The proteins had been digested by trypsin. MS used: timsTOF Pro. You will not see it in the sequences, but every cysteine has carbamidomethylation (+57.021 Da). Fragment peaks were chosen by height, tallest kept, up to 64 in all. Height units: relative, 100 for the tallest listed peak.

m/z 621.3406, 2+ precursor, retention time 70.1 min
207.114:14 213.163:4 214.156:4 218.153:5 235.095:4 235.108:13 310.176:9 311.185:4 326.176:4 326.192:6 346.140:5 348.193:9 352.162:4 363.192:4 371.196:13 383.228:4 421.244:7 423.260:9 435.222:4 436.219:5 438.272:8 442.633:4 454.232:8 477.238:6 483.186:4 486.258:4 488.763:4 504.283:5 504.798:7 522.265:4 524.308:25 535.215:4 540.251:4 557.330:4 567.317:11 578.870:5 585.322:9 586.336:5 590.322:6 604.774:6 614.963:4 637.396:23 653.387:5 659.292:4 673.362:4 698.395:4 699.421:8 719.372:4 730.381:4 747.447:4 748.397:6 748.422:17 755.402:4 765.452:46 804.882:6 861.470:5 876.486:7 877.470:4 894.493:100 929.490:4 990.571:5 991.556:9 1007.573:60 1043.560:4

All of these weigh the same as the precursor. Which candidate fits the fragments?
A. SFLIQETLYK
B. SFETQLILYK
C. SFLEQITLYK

Answer: C (SFLEQITLYK). Matching b and y ions: 8 for A, 5 for B and 11 for C.

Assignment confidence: very strong
Annotation:
207.114 → a2
235.108 → b2
310.176 → y2
348.193 → b3
383.228 → y6++
423.260 → y3
477.238 → b4
524.308 → y4
637.396 → y5
747.447 → y6-H2O
748.422 → y6-NH3
765.452 → y6
876.486 → y7-H2O
877.470 → y7-NH3
894.493 → y7
1007.573 → y8